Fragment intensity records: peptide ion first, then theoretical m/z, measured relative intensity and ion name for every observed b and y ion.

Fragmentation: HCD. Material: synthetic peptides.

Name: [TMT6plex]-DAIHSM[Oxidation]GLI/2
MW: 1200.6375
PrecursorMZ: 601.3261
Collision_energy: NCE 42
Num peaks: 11
132.1019 2 y1
245.1860 3 y2
333.6923 53 b4^2+
345.1971 14 b1
377.2083 46 b5^2+
416.2343 54 b2
450.7260 14 b6^2+
479.2367 19 b7^2+
529.3184 100 b3
666.3773 14 b4
753.4092 4 b5

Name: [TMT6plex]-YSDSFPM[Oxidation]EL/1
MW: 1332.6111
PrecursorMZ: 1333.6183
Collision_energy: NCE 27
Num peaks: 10
393.2336 10 b1
480.2656 6 b2
505.2327 19 y4
595.2925 42 b3
652.3011 3 y5
682.3245 22 b4
829.3929 100 b5
926.4457 5 b6
1073.4811 4 b7
1202.5237 11 b8

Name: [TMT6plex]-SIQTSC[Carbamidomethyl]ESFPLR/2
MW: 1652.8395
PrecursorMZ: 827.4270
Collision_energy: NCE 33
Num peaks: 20
175.1190 86 y1
317.2022 100 b1
385.2558 49 y3
430.2863 67 b2
532.3242 13 y4
558.3448 64 b3
619.3562 71 y5
659.3926 30 b4
746.4246 32 b5
748.3988 8 y6
906.4553 17 b6
908.4294 12 y7
995.4615 28 y8
1035.4978 36 b7
1096.5092 37 y9
1122.5299 36 b8
1224.5677 41 y10
1269.5983 28 b9
1337.6519 23 y11
1479.7351 10 b11

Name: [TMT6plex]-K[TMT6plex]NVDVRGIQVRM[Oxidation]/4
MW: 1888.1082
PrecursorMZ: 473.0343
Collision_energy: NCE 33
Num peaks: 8
166.0532 1 y1
351.2392 1 b2^2+
390.9168 2 b6^3+
400.7733 1 b3^2+
458.2868 100 b4^2+
487.7818 31 y8^2+
490.3049 3 b9^3+
523.3276 1 b10^3+

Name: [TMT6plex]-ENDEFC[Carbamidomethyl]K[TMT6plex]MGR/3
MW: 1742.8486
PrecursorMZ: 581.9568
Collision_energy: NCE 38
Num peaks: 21
175.1190 34 y1
232.1404 9 y2
359.2128 19 b1
360.7230 6 y4^2+
363.1809 12 y3
440.7384 6 y5^2+
473.2557 12 b2
514.2726 40 y6^2+
578.7939 100 y7^2+
588.2827 97 b3
636.3073 6 y8^2+
691.3447 31 b7^2+
693.3288 19 y9^2+
717.3253 38 b4
720.4388 2 y4
756.8650 10 b8^2+
785.3757 35 b9^2+
864.3937 10 b5
880.4694 3 y5
1024.4243 3 b6
1027.5378 2 y6

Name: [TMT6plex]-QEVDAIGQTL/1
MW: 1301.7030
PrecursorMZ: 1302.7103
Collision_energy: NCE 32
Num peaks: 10
233.1496 1 y2
358.2288 20 b1
487.2714 37 b2
586.3398 21 b3
701.3668 100 b4
772.4039 85 b5
885.4879 52 b6
942.5094 18 b7
1070.5680 19 b8
1171.6156 7 b9

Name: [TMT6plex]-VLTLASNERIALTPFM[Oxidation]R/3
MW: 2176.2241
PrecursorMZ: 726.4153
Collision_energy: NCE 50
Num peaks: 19
175.1190 90 y1
329.2386 100 b1
442.3227 66 b2
543.3704 91 b3
607.3588 17 b9^2+
656.4544 50 b4
663.9008 6 b10^2+
699.4193 9 b11^2+
727.4915 40 b5
755.9614 3 b12^2+
780.4073 1 y6
806.4852 1 b13^2+
814.5236 15 b6
851.4444 3 y7
868.4616 6 y15^2+
928.5665 10 b7
1057.6091 9 b8
1213.7102 3 b9
1326.7943 4 b10

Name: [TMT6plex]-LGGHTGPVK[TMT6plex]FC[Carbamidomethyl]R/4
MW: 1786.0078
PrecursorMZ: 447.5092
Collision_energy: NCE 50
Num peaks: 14
175.1190 23 y1
297.6817 6 b4^2+
335.1496 6 y2
343.2543 35 b1
348.2055 3 b5^2+
376.7163 1 b6^2+
400.2757 79 b2
420.2416 3 y4^2+
457.2972 100 b3
469.7758 2 y5^2+
482.2180 7 y3
518.3022 2 y6^2+
546.8129 2 y7^2+
594.3561 3 b4

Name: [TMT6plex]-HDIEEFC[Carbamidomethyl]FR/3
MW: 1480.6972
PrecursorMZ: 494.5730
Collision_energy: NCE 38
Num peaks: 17
175.1190 17 y1
184.1182 17 b1^2+
241.6317 38 b2^2+
298.1737 5 b3^2+
315.1469 1 y4^2+
322.1874 13 y2
362.6950 8 b4^2+
367.2291 28 b1
427.2163 2 b5^2+
482.2561 100 b2
595.3401 14 b3
629.2864 33 y4
724.3827 9 b4
758.3290 27 y5
853.4253 3 b5
887.3716 22 y6
1000.4557 1 y7

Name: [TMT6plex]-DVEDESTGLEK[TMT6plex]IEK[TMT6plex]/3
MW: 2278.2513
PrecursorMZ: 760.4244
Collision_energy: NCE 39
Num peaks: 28
345.1971 100 b1
376.2757 66 y1
444.2656 31 b2
488.3338 40 y4^2+
505.3183 48 y2
552.8551 16 y5^2+
573.3082 35 b3
609.3971 7 y6^2+
618.4024 34 y3
637.9078 20 y7^2+
688.3351 77 b4
731.9477 19 y9^2+
796.4690 27 y10^2+
817.3777 25 b5
831.4354 23 b11^2+
853.9825 11 y11^2+
887.9774 7 b12^2+
904.4097 13 b6
918.5038 9 y12^2+
952.4987 12 b13^2+
968.0380 12 y13^2+
975.6603 6 y4
1005.4574 6 b7
1104.7029 5 y5
1175.5630 9 b9
1274.8083 4 y7
1304.6055 9 b10
1462.8881 2 y9

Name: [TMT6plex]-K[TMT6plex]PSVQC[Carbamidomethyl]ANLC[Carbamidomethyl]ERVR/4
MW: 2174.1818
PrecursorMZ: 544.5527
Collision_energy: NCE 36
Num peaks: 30
175.1190 42 y1
215.6479 22 y3^2+
274.1874 8 y2
280.1692 6 y4^2+
294.2177 64 b1^2+
342.7441 2 b2^2+
360.1845 4 y5^2+
386.2601 19 b3^2+
416.7265 7 y6^2+
430.2885 11 y3
435.7943 37 b4^2+
473.7480 3 y7^2+
499.8236 63 b5^2+
559.3311 3 y4
579.8389 33 b6^2+
587.4281 15 b1
589.2819 10 y9^2+
615.3575 30 b7^2+
634.6745 27 b12^3+
653.3112 16 y10^2+
667.6973 17 b13^3+
672.3789 44 b8^2+
702.8454 7 y11^2+
719.3617 10 y5
728.9210 9 b9^2+
746.3614 18 y12^2+
794.8878 100 y13^2+
832.4458 5 y6
873.4576 5 b11^2+
946.4887 6 y7

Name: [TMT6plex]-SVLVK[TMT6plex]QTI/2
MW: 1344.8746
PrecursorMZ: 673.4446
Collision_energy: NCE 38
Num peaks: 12
233.1496 6 y2
317.2022 79 b1
416.2707 81 b2
493.3441 79 b5^2+
529.3547 100 b3
557.3734 95 b6^2+
607.8973 77 b7^2+
628.4232 81 b4
718.4661 78 y4
817.5345 44 y5
930.6185 54 y6
1029.6869 20 y7